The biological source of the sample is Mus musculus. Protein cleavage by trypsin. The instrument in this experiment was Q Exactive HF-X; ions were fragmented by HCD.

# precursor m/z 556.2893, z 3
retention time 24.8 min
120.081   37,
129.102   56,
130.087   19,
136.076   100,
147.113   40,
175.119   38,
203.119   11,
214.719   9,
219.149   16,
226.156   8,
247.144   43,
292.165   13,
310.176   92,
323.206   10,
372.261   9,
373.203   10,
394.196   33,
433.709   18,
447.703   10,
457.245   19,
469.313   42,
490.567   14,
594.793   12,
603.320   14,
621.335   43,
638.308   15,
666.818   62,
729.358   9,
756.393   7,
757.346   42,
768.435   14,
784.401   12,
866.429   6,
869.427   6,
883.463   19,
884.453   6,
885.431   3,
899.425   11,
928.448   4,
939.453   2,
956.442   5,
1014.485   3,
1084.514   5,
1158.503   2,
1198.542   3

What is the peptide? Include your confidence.
RYLSTYDGQNPPKK
Probability correct: 99%

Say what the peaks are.
- immonium Y, 136.076
- y1-18, 129.102
- b5, 621.335
- y4, 469.313
- y1, 147.113
- y8, 883.463
- y1-17, 130.087
- b5-18, 603.320
- y7, 768.435
- b6, 784.401
- b7, 899.425
- internal PPK, 323.206
- y3, 372.261
- y8-17, 866.429
- b9, 1084.514
- b8, 956.442
- a8, 928.448
- b10, 1198.542

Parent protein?
NF-kappa-B-repressing factor (Nkrf, Q8BY02), residues 32 to 45.